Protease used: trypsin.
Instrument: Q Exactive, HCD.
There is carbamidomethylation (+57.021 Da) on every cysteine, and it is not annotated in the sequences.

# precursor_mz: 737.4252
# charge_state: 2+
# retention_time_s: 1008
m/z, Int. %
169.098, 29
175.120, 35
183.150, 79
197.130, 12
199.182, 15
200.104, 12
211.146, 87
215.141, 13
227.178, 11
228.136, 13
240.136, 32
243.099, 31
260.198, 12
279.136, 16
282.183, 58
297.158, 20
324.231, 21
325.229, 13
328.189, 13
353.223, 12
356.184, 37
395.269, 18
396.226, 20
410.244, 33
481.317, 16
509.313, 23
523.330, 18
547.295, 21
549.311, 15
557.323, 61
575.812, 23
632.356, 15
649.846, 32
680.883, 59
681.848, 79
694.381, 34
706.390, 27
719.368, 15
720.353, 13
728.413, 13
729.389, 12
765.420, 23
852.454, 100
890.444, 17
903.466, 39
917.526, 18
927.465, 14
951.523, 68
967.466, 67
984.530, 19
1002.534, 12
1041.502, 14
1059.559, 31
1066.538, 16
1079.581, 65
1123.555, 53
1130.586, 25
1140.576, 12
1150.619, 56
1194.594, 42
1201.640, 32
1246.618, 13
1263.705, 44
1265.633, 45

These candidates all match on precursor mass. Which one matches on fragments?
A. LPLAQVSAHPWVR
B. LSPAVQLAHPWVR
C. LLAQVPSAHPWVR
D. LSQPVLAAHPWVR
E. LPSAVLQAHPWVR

A, sequence LPLAQVSAHPWVR. Matches (b and y ions) = 17 for A, 6 for B, 8 for C, 6 for D and 9 for E.

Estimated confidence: 99%
Assigned peaks:
y7	852.454
b2	211.146
a2	183.150
y8	951.523
y9	1079.581
y4	557.323
y12^2	680.883
int PLA	282.183
y10	1150.619
y11	1263.705
y1	175.120
y5	694.381
int PLAQ	410.244
y10^2	575.812
int PLAQV	509.313
y6	765.420
b3	324.231
b4	395.269
b9	917.526
b5	523.330
y11^2	632.356
precursor-18^2	728.413
int QV	228.136
int AQ	200.104